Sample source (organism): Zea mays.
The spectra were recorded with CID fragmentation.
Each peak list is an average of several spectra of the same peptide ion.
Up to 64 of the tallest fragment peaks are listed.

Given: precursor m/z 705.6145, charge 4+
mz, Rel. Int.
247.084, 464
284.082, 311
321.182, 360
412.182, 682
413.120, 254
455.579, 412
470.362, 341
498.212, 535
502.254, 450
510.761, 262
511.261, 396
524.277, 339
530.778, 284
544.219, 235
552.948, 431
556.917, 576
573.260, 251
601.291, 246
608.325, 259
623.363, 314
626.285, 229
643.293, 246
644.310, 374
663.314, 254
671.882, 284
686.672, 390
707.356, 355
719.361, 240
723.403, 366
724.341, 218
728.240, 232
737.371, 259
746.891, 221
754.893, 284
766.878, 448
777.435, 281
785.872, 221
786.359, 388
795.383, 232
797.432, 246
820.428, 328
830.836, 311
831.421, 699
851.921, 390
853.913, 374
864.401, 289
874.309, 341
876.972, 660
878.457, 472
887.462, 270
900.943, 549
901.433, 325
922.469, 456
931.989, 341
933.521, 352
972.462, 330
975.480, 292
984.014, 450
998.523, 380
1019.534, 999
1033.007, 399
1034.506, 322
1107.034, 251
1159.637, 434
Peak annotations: 608.325 y5+; 922.469 y7+; 1019.534 y8+; 878.457 y23+++; 544.219 b5+; 643.293 b6+; 900.943 b17++; 719.361 y6-NH3+; 754.893 y13-H2O++; 284.082 b3-H2O+; 413.120 b4-H2O+; 785.872 b15-H2O++; 901.433 b17++ M+1
Best candidate: EGDEIVLTVAEHHSAIVPWQFVSQK
Assignment confidence: good, 90%
PTMs: none
Calculated monoisotopic mass: 2818.4290 Da
Explained intensity: 21%
Bonds covered: 6 of 24
Residues the ladder does not order: E1-G2, D3-I5, L7-V17, W19-Q20, F21-K25